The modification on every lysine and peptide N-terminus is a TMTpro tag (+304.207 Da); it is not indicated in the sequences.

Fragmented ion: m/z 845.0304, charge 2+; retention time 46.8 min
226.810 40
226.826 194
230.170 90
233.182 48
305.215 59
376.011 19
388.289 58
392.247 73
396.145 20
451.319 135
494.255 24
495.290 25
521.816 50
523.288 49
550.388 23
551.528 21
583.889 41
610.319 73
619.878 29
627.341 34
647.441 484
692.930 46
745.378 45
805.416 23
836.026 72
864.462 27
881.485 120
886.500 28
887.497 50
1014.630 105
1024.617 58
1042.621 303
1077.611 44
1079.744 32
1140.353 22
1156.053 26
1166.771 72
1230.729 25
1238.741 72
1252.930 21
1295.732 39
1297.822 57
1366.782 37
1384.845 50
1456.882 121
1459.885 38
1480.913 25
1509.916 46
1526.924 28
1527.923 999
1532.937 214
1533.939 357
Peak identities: y1 451.319, y2 550.388, y3 647.441, y4 1079.744, y5 1166.771, y5++ 583.889, y6 1297.822, b1 392.247, b2 523.288, b3 610.319, b4 1042.621, b4++ 521.816, b6 1238.741, b6++ 619.878, b4-H2O 1024.617, a2 495.290, a4 1014.630, prec-H2O++ 836.026, intact tag 305.215
Candidate sequences:
1. SMSKPVK, probability 99%
Elemental formula: C57[13C]21H136N12[15N]6O19S; Calculated mass: 1688.0476 Da; Error: -0.8 ppm; Cleavages seen: 6 of 6; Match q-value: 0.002; Protein match: Chaperonin GroEL (groEL, Q6MRI1); Protein positions: 132-138; Order not fixed by the main ion series: none

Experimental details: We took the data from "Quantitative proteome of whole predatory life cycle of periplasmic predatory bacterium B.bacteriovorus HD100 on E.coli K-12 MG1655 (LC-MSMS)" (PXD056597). Sample from Bdellovibrio bacteriovorus HD100. The sample: strain: HD100 and K-12 MG1655; material: cell pellet; genotype: wild type; medium: Ca/HEPES buffer. The proteins had been digested by trypsin. The experiment used Orbitrap Fusion Lumos as its mass spectrometer.